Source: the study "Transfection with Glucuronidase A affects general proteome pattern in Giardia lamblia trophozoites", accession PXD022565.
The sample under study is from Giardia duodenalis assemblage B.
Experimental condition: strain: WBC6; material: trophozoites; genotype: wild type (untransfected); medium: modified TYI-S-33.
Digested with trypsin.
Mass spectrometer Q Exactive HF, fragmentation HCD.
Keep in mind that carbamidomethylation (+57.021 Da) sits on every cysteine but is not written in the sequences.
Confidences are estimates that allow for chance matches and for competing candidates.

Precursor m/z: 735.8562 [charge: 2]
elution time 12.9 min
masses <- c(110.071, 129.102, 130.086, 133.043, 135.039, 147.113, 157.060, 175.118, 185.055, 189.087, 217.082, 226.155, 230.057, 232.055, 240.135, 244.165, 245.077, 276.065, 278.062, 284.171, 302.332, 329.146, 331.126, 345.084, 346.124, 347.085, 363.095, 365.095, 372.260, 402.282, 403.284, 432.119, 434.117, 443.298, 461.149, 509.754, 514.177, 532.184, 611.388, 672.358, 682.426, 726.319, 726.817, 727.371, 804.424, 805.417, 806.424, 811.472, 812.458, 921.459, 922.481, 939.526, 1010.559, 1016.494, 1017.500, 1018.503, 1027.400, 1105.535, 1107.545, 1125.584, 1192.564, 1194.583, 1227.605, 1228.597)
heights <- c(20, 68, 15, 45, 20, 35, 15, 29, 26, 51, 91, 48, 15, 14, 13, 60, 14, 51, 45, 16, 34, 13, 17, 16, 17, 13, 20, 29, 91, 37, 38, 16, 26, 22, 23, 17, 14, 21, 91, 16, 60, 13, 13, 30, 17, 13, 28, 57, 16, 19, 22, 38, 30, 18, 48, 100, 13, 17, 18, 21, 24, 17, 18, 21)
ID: SEEDAQEAPAAPKK
Match probability: 98%
Runners-up: -
Calculated monoisotopic mass: 1469.6998 Da
Precursor error: -1.3 ppm
Backbone bonds with an ion: 10 of 13
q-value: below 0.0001
Measured neutral mass: 1469.698 Da
Annotation:
  147.113 y1
  372.260 y3
  443.298 y4
  611.388 y6
  682.426 y7
  811.472 y8
  939.526 y9
  1010.559 y10
  1125.584 y11
  217.082 b2
  346.124 b3
  461.149 b4
  532.184 b5
  129.102 y1-H2O
  130.086 y1-NH3
  514.177 b5-H2O
  189.087 a2
  240.135 int APA
  329.146 int AQE